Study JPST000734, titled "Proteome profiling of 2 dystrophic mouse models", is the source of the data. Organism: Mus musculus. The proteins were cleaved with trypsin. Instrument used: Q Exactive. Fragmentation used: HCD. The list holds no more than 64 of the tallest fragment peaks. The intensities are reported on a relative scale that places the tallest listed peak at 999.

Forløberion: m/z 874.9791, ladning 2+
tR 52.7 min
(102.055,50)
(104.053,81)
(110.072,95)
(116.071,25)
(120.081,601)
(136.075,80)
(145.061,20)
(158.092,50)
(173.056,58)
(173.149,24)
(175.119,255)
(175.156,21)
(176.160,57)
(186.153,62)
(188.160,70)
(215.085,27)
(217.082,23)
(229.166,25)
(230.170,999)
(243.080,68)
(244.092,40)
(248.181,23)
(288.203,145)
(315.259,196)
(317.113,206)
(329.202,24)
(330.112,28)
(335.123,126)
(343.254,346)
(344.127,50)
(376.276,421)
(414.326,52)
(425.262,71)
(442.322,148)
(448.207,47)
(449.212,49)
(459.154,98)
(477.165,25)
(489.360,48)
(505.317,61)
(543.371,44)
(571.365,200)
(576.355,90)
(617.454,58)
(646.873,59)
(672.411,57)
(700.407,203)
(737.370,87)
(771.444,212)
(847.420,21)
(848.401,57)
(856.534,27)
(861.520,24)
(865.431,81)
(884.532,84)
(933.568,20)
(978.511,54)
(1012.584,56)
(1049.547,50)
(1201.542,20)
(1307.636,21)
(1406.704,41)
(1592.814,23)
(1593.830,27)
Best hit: no confident match
Observed mass: 1747.944 Da